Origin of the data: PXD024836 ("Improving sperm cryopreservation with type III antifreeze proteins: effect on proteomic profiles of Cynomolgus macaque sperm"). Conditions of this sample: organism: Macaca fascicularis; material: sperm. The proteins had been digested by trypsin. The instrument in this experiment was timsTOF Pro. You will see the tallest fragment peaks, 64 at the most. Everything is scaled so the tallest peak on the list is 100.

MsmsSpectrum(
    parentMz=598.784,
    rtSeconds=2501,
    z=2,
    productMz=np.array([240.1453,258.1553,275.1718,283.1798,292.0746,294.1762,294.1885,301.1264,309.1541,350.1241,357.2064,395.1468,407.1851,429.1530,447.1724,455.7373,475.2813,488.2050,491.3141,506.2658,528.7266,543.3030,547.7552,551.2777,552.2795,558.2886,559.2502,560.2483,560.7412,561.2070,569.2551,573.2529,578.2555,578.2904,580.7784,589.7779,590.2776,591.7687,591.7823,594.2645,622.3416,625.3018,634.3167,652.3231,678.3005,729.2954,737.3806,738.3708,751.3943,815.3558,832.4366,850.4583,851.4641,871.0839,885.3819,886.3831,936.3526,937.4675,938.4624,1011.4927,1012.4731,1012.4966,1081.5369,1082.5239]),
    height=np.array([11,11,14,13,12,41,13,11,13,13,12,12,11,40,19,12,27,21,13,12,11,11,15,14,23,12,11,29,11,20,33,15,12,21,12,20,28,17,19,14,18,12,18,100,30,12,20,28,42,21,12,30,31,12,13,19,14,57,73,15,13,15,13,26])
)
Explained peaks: 294.1762 is y2, 551.2777 is y5, 652.3231 is y6, 751.3943 is y7, 937.4675 is y8, 634.3167 is y6-H2O, 429.1530 is b3-NH3, 885.3819 is b8-H2O, 589.7779 is precursor-H2O 2+, 590.2776 is precursor-NH3 2+
Peptide candidates:
- QMWVTAADFK (prob. 99%)
PTMs: none | Formula: C55H81N13O15S | Matched intensity: 28% | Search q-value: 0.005